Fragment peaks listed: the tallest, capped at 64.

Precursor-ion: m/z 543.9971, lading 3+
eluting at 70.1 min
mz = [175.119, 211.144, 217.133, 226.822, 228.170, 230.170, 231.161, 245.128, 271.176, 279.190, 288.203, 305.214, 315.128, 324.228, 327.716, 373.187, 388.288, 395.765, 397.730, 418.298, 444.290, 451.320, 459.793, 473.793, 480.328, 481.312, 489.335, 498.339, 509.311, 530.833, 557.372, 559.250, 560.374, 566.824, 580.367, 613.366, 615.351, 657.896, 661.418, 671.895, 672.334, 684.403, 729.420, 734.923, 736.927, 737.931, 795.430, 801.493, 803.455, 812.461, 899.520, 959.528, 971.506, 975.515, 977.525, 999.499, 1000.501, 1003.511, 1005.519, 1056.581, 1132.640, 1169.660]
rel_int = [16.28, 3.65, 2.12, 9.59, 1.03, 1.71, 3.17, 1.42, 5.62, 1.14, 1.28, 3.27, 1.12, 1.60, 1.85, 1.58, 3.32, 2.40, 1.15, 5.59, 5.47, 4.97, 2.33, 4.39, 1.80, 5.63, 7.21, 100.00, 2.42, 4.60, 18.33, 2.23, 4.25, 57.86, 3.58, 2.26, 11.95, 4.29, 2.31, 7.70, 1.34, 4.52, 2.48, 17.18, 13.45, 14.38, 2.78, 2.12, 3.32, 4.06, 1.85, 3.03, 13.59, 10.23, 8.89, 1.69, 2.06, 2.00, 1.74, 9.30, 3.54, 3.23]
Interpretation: [+304.2071]-RLPFQADPILR
Reliability: almost certain, 99%
Other candidates: none found
Mods: a TMTpro tag on the N-terminus
Formula: C69[13C]7H125N19[15N]2O18
Calculated monoisotopic mass: 1628.9687 Da
Error: +0.5 ppm
Explained intensity: 65%
Bond coverage: 10 of 10
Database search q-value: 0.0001
Protein match: Acetyl-CoA hydrolase/transferase family protein (Bd1620, Q6MMK7)
Protein positions: 85-95
Species: Bdellovibrio bacteriovorus
Observed mass: 1628.969 Da
Fragment assignments: 175.119 -> y1+, 211.144 -> internal LP, 217.133 -> internal PF-CO, 231.161 -> b1++, 245.128 -> internal PF, 271.176 -> y2-NH3+, 279.190 -> b2-NH3++, 288.203 -> y2+, 305.214 -> tag ion, 315.128 -> internal QAD, 324.228 -> internal PIL, 327.716 -> b3-NH3++, 373.187 -> internal PFQ, 397.730 -> y7-H2O++, 473.793 -> b5++, 480.328 -> y4-H2O+, 481.312 -> y4-NH3+, 498.339 -> y4+, 509.311 -> b6++, 557.372 -> b2-NH3+, 559.250 -> internal PFQAD, 566.824 -> b7++, 613.366 -> y5+, 615.351 -> b8++, 671.895 -> b9++, 684.403 -> y6+, 795.430 -> y7-NH3+, 801.493 -> b4-NH3+, 812.461 -> y7+, 959.528 -> y8+, 1056.581 -> y9+, 1132.640 -> b7+, 1169.660 -> y10+

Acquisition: Organism of origin: Bdellovibrio bacteriovorus HD100. The proteins were cleaved with trypsin. The peptides were measured on Orbitrap Fusion Lumos.